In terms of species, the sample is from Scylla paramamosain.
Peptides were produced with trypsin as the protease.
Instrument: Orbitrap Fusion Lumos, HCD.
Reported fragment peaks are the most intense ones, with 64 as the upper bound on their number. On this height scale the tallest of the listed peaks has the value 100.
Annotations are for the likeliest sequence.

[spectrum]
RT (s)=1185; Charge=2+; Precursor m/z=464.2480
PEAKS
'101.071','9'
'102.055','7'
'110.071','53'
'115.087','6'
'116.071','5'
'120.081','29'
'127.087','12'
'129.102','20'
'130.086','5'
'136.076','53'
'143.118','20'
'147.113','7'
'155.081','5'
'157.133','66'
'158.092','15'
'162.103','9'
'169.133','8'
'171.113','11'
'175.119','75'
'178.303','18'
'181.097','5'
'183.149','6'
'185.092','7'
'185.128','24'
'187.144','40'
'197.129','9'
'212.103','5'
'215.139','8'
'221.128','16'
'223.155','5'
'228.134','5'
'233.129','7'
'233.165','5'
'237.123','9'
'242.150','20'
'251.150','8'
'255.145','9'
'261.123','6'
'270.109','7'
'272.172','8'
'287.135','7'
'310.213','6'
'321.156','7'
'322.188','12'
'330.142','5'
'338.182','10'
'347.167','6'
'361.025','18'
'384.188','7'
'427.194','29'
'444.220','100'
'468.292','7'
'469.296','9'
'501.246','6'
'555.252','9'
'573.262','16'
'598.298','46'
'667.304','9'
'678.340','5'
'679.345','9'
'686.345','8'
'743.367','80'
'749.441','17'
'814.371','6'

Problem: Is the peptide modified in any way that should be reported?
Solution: No modification to report.

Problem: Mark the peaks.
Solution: 175.119 [y1 +R] | 347.167 [y3 +GD] | 444.220 [y4 +P] | 573.262 [y5 +E] | 287.135 [y5²⁺] | 686.345 [y6 +L] | 743.367 [y7 +G] | 185.128 [b2 +AL] | 242.150 [b3 +G] | 158.092 [y1-NH3] | 330.142 [y3-NH3] | 427.194 [y4-NH3] | 555.252 [y5-H2O] | 157.133 [a2] | 127.087 [int. PG-CO] | 143.118 [int. LG-CO] | 155.081 [int. PG] | 171.113 [int. LG] | 270.109 [int. PGD] | 102.055 [imm E]

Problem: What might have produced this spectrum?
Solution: ALGLEPGDR (confidence 99%)